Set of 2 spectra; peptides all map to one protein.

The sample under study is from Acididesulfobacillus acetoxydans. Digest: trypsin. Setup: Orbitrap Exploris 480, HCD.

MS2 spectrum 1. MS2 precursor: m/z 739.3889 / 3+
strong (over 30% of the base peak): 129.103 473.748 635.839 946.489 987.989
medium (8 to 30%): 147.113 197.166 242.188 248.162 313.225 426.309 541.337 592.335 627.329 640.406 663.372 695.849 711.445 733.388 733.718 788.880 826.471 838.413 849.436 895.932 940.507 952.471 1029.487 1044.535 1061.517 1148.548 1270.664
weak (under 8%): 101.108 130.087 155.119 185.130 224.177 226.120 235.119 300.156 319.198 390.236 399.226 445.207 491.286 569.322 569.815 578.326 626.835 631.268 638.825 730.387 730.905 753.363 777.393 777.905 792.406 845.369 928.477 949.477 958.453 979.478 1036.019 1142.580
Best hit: KLALDVADNKSDPGEATTAATK
Certainty: 99%
Fragment annotation: 101.108: a1, 129.103: y1-18, 130.087: y1-17, 147.113: y1, 185.130: int(LA), 224.177: b2-18, 242.188: b2, 248.162: y2, 300.156: int(ALD), 313.225: b3, 319.198: y3, 390.236: y4, 399.226: int(ALDV), 426.309: b4, 445.207: int(DNKS), 473.748: y10^2+, 491.286: y5, 541.337: b5, 569.322: b11-18^2+, 569.815: b11-17^2+, 578.326: b11^2+, 592.335: y6, 626.835: b12-18^2+, 627.329: b12-17^2+, 635.839: b12^2+, 638.825: y13^2+, 640.406: b6, 663.372: y7, 695.849: y14^2+, 711.445: b7, 733.388: p-18^3+, 733.718: p-17^3+, 753.363: y15^2+, 777.393: b15^2+, 788.880: y16^2+, 792.406: y8, 826.471: b8, 838.413: y17^2+, 849.436: y9, 895.932: y18^2+, 928.477: y10-18, 940.507: b9, 946.489: y10, 949.477: b19^2+, 952.471: y19^2+, 979.478: y20-17^2+, 987.989: y20^2+, 1036.019: y21-17^2+, 1044.535: y21^2+, 1061.517: y11, 1148.548: y12, 1270.664: b12

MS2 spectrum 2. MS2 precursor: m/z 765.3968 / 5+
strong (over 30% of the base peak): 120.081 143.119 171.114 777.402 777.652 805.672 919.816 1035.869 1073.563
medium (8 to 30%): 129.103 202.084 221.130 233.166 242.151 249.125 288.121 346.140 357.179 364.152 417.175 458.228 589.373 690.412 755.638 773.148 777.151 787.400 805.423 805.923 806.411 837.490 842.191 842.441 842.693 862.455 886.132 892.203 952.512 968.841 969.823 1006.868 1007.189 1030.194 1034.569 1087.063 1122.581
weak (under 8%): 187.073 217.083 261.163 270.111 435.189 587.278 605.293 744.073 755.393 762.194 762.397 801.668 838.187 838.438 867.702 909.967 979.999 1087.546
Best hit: GLADTFISNFTAGGGKIVDQEKYASGDKDFTSILTR
Certainty: 99%
Fragment annotation: 120.081: imm F, 143.119: a2, 171.114: b2, 187.073: int(AD), 202.084: int(SN), 217.083: int(DT), 221.130: int(TF-28), 233.166: int(FI-28), 242.151: b3, 249.125: int(TF), 261.163: int(FI), 270.111: int(ADT-18), 288.121: int(ADT), 346.140: int(DTF-18), 357.179: b4, 364.152: int(DTF), 435.189: int(ADTF), 458.228: b5, 587.278: b6-18, 589.373: y5, 605.293: b6, 690.412: y6, 787.400: y14^2+, 805.423: b8, 837.490: y7, 842.441: y15-18^2+, 862.455: y24^3+, 886.132: y25^3+, 919.816: y26^3+, 952.512: y8, 968.841: y27^3+, 979.999: y17^2+, 1006.868: y28^3+, 1035.869: y29^3+, 1073.563: y30^3+, 1087.063: y19^2+, 1122.581: y31^3+

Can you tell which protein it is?
Extracellular ligand-binding receptor (DEACI_0435, A0A8S0XAH4).

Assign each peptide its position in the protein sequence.
KLALDVADNKSDPGEATTAATK (77-98), GLADTFISNFTAGGGKIVDQEKYASGDKDFTSILTR (192-227).

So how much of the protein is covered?
15%, that is 58 of 390 residues.